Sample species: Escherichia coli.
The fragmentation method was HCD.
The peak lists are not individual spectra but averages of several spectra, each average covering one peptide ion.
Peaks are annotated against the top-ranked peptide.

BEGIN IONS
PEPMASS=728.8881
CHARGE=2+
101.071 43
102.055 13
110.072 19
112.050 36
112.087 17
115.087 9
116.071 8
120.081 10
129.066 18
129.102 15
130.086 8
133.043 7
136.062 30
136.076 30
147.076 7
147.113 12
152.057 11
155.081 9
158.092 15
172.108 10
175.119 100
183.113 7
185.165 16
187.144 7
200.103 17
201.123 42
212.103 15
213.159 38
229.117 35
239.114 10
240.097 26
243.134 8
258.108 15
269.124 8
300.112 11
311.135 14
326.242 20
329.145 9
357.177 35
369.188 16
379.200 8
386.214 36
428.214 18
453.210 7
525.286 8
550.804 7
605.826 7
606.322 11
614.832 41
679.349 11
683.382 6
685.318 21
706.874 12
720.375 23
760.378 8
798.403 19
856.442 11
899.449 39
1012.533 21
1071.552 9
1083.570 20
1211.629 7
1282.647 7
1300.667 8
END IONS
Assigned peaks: y1 (175.119), y3 (386.214), y9++ (550.804), y10++ (614.832), y11++ (679.349), b2 (229.117), b3 (357.177), b4 (428.214), b9 (1071.552), b11 (1282.647), y1-NH3 (158.092), y3-NH3 (369.188), y4-NH3 (525.286), y5-NH3 (685.318), y6-NH3 (798.403), y7-NH3 (899.449), y8-NH3 (1012.533), y9-NH3 (1083.570), y10-NH3 (1211.629), y10-H2O++ (605.826), y10-NH3++ (606.322), a2 (201.123), precursor-NH3++ (720.375), internal-QA-CO (172.108), internal-QA (200.103), internal-PN (212.103), internal-EQ-H2O (240.097), internal-EQ (258.108), internal-EQA-H2O (311.135), internal-EQA (329.145), imm(Q) (101.071), imm(E) (102.055), imm(R-NH3) (112.087), imm(C(cam)) (133.043)
Putative IDs:
1. VEQALTLC(cam)RPNR | 0.99
Modifications: carbamidomethylation on C8
Calculated mass: 1455.7616 Da
Explained intensity: 64%
Protein: Cyclic di-GMP binding protein BcsE (bcsE, P37657)
Protein positions: 404-415
Order taken from the database: L5-R9, P10-N11